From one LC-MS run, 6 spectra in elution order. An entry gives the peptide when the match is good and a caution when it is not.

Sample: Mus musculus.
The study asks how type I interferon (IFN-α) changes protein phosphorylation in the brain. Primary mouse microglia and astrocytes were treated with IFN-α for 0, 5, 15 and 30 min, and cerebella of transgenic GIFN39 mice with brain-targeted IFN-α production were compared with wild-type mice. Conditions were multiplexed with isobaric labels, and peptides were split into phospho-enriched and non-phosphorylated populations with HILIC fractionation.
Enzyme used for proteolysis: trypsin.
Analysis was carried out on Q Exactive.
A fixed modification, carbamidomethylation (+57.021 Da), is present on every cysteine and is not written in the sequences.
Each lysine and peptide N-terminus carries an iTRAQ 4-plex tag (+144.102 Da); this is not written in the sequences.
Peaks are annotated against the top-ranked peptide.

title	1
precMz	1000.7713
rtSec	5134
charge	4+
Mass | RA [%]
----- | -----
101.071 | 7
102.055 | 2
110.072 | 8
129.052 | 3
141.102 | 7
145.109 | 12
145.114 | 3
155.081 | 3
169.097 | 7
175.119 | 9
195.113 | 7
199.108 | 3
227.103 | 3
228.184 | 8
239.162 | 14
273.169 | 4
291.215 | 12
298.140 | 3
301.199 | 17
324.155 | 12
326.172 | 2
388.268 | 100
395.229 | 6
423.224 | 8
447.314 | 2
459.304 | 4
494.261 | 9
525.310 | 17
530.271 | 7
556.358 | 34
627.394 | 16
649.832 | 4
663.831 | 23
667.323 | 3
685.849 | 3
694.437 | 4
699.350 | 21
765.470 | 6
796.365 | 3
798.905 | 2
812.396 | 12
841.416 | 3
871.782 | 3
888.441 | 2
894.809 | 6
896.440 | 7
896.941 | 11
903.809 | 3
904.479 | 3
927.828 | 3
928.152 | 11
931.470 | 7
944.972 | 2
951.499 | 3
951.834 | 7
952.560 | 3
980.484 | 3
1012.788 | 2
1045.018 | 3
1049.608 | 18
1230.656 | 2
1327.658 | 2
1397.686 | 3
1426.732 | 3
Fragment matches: 101.071 immonium Q; 102.055 immonium E; 110.072 immonium H; 141.102 int(AP-CO); 145.109 tag ion; 155.081 int(PG); 169.097 int(AP); 195.113 int(PP); 199.108 int(PE-CO); 227.103 int(PE); 273.169 b1; 291.215 y1; 298.140 int(APE); 324.155 int(PPE); 326.172 int(PEV); 388.268 y2; 423.224 int(PPEV); 459.304 y3; 494.261 int(PPEVA); 525.310 y9^2; 530.271 b3; 556.358 y4; 627.394 y5; 663.831 b8^2; 667.323 b4; 694.437 int(PKPGVA); 699.350 b9^2; 796.365 b5; 812.396 b11^2; 896.440 b13-H3PO4^2; 896.941 b13-H3PO4^2 iso1; 944.972 b14-H3PO4^2; 952.560 y8; 980.484 b15-H3PO4^2; 1049.608 y9; 1397.686 b9; 1426.732 b23-H3PO4^2
Putative peptide: QEQHEEEKAPEVS[Phospho]PAQPKPGVAAPPEVAPAPK isolated at M+1 - 0.90 or QEQHEEEKAPEVS[Phospho]PAQ[Deamidated]PKPGVAAPPEVAPAPK - 0.10
The extra dalton could be deamidation or an isotope peak.
Theoretical neutral mass: 3998.0638 Da
Protein: Protein PRRC2C (Prrc2c, Q3TLH4)
Order not shown by the fragments: E2-Q3, E6-K8, P10-E11, V12-A23, P25-V27

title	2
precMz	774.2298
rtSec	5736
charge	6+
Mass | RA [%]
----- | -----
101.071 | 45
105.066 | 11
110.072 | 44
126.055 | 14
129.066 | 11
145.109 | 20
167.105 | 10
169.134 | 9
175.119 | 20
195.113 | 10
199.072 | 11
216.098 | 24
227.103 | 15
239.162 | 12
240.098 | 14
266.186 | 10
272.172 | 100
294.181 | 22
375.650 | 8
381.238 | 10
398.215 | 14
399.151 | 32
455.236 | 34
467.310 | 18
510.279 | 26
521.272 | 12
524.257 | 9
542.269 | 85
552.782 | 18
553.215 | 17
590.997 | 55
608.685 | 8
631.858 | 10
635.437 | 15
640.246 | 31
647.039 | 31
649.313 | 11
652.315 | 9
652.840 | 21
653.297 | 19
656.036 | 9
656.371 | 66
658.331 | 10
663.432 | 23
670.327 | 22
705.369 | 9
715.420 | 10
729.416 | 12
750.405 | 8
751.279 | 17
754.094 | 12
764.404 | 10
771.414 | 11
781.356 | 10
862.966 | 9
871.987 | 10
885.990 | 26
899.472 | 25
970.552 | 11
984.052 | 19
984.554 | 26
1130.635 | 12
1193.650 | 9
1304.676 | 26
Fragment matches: 101.071 immonium Q; 110.072 immonium H; 145.109 tag ion; 175.119 y1; 195.113 int(PP); 216.098 int(SQ); 227.103 int(EP); 272.172 y2; 294.181 int(VPP); 375.650 y7-H2O^2; 381.238 b2; 398.215 y4-H3PO4; 399.151 int(PEGD); 455.236 y5-H3PO4; 467.310 int(PPK); 510.279 b3; 521.272 int(PPPTQ); 542.269 y6-H3PO4; 552.782 b8^2; 553.215 y5; 590.997 b13^3; 640.246 y6; 652.840 b10^2; 656.371 b15^3; 658.331 int(PPPTQH); 663.432 int(PPKPV); 670.327 y7-H3PO4; 705.369 int(PTQHLQ); 751.279 y7-NH3; 754.094 b18^3; 885.990 b13^2; 984.052 b15^2; 984.554 b15^2 iso1; 1130.635 b18^2; 1304.676 b10
Putative peptide: VHEPPREDTVPPKPVPPVPPPTQHLQPEGDVSQQSGGS[Phospho]PR isolated at M+2 - 0.75 or VHEPPREDTVPPKPVPPVPPPTQHLQPEGDVSQ[Deamidated]QSGGS[Phospho]PR isolated at M+1 - 0.05
The extra dalton could be deamidation or an isotope peak.
Protein: Nuclear receptor corepressor 2 (Ncor2, Q9WU42)

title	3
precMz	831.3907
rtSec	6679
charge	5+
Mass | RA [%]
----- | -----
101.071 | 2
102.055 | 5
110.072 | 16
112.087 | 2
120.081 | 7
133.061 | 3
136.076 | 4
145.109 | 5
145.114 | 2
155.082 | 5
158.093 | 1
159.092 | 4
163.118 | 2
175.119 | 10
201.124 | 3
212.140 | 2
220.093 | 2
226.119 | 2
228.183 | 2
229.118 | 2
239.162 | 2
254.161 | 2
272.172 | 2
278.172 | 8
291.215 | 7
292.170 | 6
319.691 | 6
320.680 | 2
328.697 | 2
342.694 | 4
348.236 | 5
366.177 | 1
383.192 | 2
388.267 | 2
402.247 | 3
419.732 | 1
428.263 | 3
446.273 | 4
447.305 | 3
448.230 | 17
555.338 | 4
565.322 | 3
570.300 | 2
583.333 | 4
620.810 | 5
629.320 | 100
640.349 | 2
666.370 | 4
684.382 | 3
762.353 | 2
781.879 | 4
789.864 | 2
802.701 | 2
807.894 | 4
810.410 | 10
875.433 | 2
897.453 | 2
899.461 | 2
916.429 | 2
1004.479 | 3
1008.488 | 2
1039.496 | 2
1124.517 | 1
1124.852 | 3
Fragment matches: 101.071 immonium Q; 102.055 immonium E; 110.072 immonium H; 112.087 immonium R-NH3; 145.109 tag ion; 155.082 int(PG); 158.093 y1-NH3; 159.092 immonium W; 175.119 y1; 201.124 int(LD-CO); 229.118 int(LD); 254.161 int(PR); 292.170 b4^2; 342.694 b5^2; 383.192 int(PGLD); 402.247 int(EK); 419.732 b7^2; 428.263 b3-H2O; 446.273 b3; 448.230 y3; 555.338 a4; 565.322 b4-H2O; 583.333 b4; 620.810 y10-NH3^2; 629.320 y10^2; 666.370 b5-H2O; 684.382 b5; 762.353 y6; 807.894 y13^2; 875.433 y7; 1004.479 y8
Putative peptide: LTSHTPGLDDEKEAS[Phospho]ENETDIEDPREIQADSWR isolated at M+1 - 0.55 or LTSHTPGLDDEKEASENET[Phospho]DIEDPREIQADSWR isolated at M+1 - 0.30
These differ only in where the modification sits.
Protein: Nesprin-2 (Syne2, Q6ZWQ0)

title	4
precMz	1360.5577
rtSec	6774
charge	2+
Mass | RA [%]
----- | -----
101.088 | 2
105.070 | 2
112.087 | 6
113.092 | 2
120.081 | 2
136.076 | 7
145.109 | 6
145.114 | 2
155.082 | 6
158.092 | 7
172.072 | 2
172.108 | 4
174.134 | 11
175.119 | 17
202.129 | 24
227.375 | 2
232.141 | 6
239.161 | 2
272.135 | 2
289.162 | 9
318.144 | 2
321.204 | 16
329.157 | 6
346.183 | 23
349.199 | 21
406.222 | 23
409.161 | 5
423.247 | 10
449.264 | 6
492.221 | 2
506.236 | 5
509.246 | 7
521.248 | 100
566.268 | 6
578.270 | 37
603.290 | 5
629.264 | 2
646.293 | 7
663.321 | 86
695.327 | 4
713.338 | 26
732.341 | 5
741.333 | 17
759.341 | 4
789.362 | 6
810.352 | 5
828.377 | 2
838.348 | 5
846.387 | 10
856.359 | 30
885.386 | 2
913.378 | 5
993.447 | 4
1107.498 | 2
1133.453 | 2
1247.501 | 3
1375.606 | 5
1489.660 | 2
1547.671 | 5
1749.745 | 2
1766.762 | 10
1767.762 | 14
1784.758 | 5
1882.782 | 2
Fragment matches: 112.087 immonium R-NH3; 113.092 immonium R-NH3 iso1; 120.081 immonium F; 136.076 immonium Y; 145.109 tag ion; 155.082 int(GP); 158.092 y1-NH3; 172.072 int(NG); 174.134 a1; 175.119 y1; 202.129 b1; 232.141 y2; 272.135 y3-NH3; 289.162 y3; 318.144 int(PGY); 321.204 a2; 329.157 y4-NH3; 346.183 y4; 349.199 b2; 406.222 b3; 492.221 y5-NH3; 509.246 y5; 521.248 b4; 566.268 y6; 578.270 b5; 646.293 y7-NH3; 663.321 y7; 713.338 a6; 732.341 y8-H3PO4; 741.333 b6; 789.362 y9-H3PO4; 838.348 b7-NH3; 846.387 y10-H3PO4; 993.447 y11-H3PO4; 1107.498 y12-H3PO4; 1375.606 y16-H3PO4; 1489.660 y18-H3PO4; 1766.762 y21-H3PO4; 1767.762 y21-H3PO4 iso1
Putative peptide: GFGDGYNGYGGGPGGGNFGGS[Phospho]PGYGGGR isolated at M+1 - 0.99
Theoretical neutral mass: 2718.1007 Da
Protein: Heterogeneous nuclear ribonucleoproteins A2/B1 (Hnrnpa2b1, O88569)
Order not shown by the fragments: N7-S21

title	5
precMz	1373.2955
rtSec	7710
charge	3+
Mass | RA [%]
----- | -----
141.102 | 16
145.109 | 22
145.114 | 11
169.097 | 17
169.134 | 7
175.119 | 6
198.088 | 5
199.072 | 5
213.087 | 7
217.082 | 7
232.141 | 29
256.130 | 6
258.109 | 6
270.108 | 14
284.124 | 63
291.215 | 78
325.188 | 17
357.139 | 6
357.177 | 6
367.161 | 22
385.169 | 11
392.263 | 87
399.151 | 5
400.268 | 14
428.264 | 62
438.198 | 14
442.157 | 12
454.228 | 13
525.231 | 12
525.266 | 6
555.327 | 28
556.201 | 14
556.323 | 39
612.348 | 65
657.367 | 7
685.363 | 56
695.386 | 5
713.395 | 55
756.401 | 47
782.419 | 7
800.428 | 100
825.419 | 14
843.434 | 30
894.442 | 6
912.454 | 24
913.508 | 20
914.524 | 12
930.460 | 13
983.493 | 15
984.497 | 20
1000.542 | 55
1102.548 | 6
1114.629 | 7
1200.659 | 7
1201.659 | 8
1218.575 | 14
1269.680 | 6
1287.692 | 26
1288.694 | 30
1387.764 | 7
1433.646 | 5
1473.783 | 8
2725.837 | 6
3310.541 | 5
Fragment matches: 141.102 int(PA-CO); 145.109 tag ion; 169.097 int(PA); 199.072 int(TD-H2O); 213.087 int(DP); 217.082 int(TD); 232.141 b1; 258.109 int(QE); 284.124 int(DPA); 291.215 y1; 325.188 int(PVQ); 357.177 int(VQE); 385.169 int(PADT); 392.263 y2; 399.151 int(DPAD); 400.268 a3; 428.264 b3; 454.228 int(PVQE); 525.266 int(PVQEA); 555.327 y3; 556.323 b4; 612.348 y4; 657.367 a5; 685.363 b5; 695.386 y5-H2O; 713.395 y5; 756.401 b6; 782.419 y6-H2O; 800.428 y6; 825.419 b7-H2O; 843.434 b7; 912.454 b8-H2O; 913.508 y7; 930.460 b8; 983.493 b9-H2O; 984.497 b9-H2O iso1; 1000.542 y8; 1102.548 b10; 1200.659 y10; 1201.659 y10 iso1; 1269.680 y11-H2O; 1287.692 y11; 1288.694 y11 iso1; 1433.646 b13; 1473.783 y13
Putative peptide: SPVQEASSATDTDTNS[Phospho]QEDPADTASVSSLSLSTGYTK isolated at M+2 - 0.45 or SPVQEASSATDTDT[Phospho]NSQEDPADTASVSSLSLSTGYTK isolated at M+2 - 0.20 or SPVQEASSATDTDTNSQEDPADT[Phospho]ASVSSLSLSTGYTK isolated at M+2 - 0.20 or SPVQEASSATDTDTNSQEDPADTAS[Phospho]VSSLSLSTGYTK isolated at M+2 - 0.05
These differ only in where the modification sits.
Protein: Protein FAM91A1 (Fam91a1, Q3UVG3)

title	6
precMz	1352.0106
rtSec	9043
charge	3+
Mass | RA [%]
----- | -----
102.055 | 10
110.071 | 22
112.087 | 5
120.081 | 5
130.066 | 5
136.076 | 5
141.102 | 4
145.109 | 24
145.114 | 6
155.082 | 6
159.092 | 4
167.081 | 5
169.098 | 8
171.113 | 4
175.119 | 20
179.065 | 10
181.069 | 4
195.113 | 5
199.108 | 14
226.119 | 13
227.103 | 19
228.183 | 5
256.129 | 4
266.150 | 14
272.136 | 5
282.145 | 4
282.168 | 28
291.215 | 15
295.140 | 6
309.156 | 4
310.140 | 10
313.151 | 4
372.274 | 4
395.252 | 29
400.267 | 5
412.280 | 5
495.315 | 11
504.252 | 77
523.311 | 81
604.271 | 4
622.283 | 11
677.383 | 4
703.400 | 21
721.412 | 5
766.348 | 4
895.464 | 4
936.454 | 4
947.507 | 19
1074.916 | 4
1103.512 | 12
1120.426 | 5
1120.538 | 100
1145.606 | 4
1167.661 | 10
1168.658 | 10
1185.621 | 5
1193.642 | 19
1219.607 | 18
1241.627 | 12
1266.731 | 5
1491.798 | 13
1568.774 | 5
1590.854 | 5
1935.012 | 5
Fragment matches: 102.055 immonium E; 110.071 immonium H; 112.087 immonium R-NH3; 120.081 immonium F; 141.102 int(PA-CO); 145.109 tag ion; 159.092 immonium W; 169.098 int(PA); 171.113 int(GL); 175.119 y1; 195.113 int(PP); 199.108 int(PT); 226.119 int(QP); 227.103 int(PE); 266.150 int(PPA); 272.136 y2-NH3; 282.168 b1; 310.140 y5^2; 372.274 int(VK); 395.252 b2; 495.315 a3; 504.252 y4; 523.311 b3; 703.400 b5-H2O; 721.412 b5; 766.348 y6; 936.454 y8; 947.507 b7; 1103.512 y10-NH3; 1120.538 y10; 1193.642 y21^2; 1219.607 y11; 1491.798 y12; 1568.774 b13-H3PO4
Putative peptide: HLQPTPEPQS[Phospho]PTEPPAWGSSIVKVPSGLFDTNNR isolated at M+2 - 0.90 or HLQPTPEPQSPT[Phospho]EPPAWGSSIVKVPSGLFDTNNR isolated at M+2 - 0.05
These differ only in where the modification sits.
Theoretical neutral mass: 4051.0084 Da
Protein: DENN domain-containing protein 4C (Dennd4c, A6H8H2)
Order not shown by the fragments: P4-T5, P6-E7, P8-E13, P14-V22, P25-S26, G27-L28, T31-N33